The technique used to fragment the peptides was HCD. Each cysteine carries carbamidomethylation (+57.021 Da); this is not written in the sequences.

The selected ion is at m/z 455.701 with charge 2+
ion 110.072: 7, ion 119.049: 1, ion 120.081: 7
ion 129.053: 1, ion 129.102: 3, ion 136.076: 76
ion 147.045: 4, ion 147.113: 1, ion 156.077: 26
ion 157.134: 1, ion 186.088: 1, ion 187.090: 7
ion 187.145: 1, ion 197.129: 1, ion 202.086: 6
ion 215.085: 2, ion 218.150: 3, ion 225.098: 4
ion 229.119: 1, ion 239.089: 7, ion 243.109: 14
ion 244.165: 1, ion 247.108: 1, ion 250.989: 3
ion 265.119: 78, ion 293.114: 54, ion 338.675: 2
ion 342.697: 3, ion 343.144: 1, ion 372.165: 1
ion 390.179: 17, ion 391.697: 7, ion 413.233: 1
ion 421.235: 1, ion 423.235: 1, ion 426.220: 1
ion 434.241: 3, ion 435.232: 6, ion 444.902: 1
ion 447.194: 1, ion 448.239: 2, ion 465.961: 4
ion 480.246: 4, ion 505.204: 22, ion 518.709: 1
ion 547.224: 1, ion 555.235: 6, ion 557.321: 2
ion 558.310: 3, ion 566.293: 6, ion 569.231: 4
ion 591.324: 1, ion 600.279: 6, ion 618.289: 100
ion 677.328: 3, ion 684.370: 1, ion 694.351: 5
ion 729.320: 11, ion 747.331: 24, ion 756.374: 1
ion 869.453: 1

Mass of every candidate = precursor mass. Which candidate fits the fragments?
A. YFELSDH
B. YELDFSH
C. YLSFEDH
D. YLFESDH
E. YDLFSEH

Option B. Count the b and y ions that match: 2 for A, 7 for B, 3 for C, 2 for D and 2 for E.

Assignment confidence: 99%
Ion assignments: 618.289 y5, 265.119 a2, 136.076 imm(Y), 293.114 b2, 156.077 y1, 747.331 y6, 505.204 y4, 390.179 y3, 243.109 y2, 729.320 y6-H2O, 110.072 imm(H), 120.081 imm(F), 600.279 y5-H2O, 225.098 y2-H2O, 229.119 int. LD, 372.165 y3-H2O